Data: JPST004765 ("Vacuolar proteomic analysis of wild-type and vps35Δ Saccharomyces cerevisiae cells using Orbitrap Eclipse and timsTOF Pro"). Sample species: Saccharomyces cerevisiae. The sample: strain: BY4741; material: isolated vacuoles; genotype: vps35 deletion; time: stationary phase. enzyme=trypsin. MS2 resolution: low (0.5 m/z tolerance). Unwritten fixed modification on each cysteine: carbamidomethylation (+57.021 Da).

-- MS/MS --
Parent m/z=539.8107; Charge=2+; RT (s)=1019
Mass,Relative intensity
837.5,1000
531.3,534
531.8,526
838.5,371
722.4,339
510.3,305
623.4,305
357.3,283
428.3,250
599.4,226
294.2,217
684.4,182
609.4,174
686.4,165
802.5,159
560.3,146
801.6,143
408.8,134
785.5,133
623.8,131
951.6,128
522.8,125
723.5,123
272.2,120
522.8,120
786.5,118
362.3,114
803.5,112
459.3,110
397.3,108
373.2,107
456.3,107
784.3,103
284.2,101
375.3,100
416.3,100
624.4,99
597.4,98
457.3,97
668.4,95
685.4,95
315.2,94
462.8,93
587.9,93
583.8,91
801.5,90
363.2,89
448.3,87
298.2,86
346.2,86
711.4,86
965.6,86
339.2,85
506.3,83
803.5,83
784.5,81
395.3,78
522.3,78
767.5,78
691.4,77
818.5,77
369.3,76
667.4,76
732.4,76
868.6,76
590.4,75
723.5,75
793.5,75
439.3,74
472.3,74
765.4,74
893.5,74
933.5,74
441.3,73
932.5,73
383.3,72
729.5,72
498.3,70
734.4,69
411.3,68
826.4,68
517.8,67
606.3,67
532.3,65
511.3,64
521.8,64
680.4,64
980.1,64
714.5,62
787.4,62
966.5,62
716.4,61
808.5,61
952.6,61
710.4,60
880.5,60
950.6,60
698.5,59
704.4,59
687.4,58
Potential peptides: {"KLDVLDTFK": "very strong"}
Theoretical neutral mass: 1077.6070 Da; Error: -0.2 ppm; Share of listed intensity explained: 33%; Bond coverage: 7 of 8; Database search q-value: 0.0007; Observed mass: 1077.607 Da; Specificity: one end was not made by the enzyme; Order not shown by the fragments: F8-K9
Fragment annotation: 294.2 -> y2, 395.3 -> y3, 510.3 -> y4, 623.4 -> y5, 722.4 -> y6, 837.5 -> y7, 950.6 -> y8, 357.3 -> b3, 456.3 -> b4, 684.4 -> b6, 785.5 -> b7, 704.4 -> y6-H2O, 933.5 -> y8-NH3, 339.2 -> b3-H2O, 439.3 -> b4-NH3, 667.4 -> b6-NH3, 767.5 -> b7-H2O, 511.3 -> y4 isotope, 685.4 -> b6 isotope, 723.5 -> y6 isotope, 838.5 -> y7 isotope